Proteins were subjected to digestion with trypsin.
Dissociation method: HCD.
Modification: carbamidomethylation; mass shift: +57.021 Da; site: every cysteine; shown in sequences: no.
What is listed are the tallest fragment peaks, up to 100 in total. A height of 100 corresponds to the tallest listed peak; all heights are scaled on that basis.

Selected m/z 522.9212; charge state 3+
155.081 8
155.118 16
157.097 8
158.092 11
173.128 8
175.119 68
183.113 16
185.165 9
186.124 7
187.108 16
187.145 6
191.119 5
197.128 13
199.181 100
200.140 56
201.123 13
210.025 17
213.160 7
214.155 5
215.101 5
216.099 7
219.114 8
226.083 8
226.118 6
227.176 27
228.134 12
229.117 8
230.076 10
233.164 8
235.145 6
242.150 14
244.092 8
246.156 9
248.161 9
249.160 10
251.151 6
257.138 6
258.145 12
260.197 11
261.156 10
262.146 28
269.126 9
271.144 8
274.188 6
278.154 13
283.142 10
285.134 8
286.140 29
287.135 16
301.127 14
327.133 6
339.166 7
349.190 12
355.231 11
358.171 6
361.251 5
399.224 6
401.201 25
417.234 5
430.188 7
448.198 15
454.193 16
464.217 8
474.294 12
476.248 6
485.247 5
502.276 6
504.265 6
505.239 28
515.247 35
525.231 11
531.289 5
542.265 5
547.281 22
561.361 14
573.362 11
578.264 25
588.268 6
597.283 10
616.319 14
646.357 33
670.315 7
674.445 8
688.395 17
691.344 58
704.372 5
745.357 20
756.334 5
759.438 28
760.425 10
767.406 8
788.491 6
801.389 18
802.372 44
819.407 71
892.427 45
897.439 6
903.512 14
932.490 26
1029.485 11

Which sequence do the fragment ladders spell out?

The precursor, m/z 522.9212 with charge state 3+, has neutral mass 1565.742 Da.

y series, reading in from the C-terminus, initial value water plus a proton (19.018):
y1 175.119: +156.101 = R
y2 274.188: +99.069 = V
y4 502.276: +228.088 = maybe M + P, or N + N; order not shown
y5 616.319: +114.043 = N
y6 745.357: +129.038 = E
y7 892.427: +147.070 = F
y8 1029.485: +137.058 = H
Taking the last y ion from MH+ leaves 537.26 = unidentified residues

Sequence with mass gaps: (537.26 Da)HFEN(228.088 Da)VR.

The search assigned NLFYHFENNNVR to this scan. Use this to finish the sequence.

- NLFY: calculated 537.259, observed 537.26
- NN: calculated 228.086, observed 228.088
Peptide mass: 1565.738 Da (calculated).

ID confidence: 99%
Labelled peaks: 158.092 y(1)-NH3; 175.119 y(1); 200.140 a(2); 228.134 b(2); 274.188 y(2); 448.198 int(FYH); 485.247 y(4)-NH3; 502.276 y(4); 515.247 y(8)++; 588.268 y(9)-NH3++; 616.319 y(5); 670.315 y(10)++; 745.357 y(6); 892.427 y(7); 1029.485 y(8)